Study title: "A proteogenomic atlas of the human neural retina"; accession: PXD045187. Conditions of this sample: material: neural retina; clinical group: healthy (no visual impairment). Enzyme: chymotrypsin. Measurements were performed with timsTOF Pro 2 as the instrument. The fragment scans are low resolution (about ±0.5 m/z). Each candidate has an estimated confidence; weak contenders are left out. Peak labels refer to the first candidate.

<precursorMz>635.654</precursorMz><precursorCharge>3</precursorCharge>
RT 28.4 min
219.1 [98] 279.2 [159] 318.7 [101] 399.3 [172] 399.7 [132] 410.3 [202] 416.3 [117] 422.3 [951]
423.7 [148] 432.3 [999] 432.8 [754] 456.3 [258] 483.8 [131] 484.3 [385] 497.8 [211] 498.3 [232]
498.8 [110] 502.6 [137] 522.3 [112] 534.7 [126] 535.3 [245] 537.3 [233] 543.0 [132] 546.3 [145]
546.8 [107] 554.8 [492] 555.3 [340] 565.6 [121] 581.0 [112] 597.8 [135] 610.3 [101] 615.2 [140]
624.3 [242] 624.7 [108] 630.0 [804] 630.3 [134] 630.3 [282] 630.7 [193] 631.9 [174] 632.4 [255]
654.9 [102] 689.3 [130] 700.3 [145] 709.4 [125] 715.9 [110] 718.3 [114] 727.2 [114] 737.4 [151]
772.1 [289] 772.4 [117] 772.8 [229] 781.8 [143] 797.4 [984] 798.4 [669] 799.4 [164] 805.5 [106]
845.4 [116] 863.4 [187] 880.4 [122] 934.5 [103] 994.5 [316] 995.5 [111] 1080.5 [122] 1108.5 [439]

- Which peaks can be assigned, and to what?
  y2 +LF 279.2, y3 +H 416.3, y6 +GNL 700.3, y7 +P 797.4, y8 2+ +N 456.3, b3 +RQH 422.3, b4 +I 535.3, b7 +VND 863.4, b7 2+ 432.3, b8 +M 994.5, b8 2+ 497.8, b9 +N 1108.5, b9 2+ 554.8, y7 2+ or y3-NH3 399.3, p-H2O 3+ 630.0, b8 isotope 995.5

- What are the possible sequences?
  RQHIVNDMNPGNLHLF, probability 0.99

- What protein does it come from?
  Protein NDRG1 (NDRG1, Q92597), residues 212 to 227.

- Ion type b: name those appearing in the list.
  b3, b4, b7, b8 and b9.

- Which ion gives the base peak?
  You are looking at b7 2+ at m/z 432.3, which corresponds to the first 7 residues (RQHIVND), charge 2+.

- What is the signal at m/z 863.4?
  Peak m/z 863.4 -> b7: the first 7 residues (RQHIVND), charge 1+.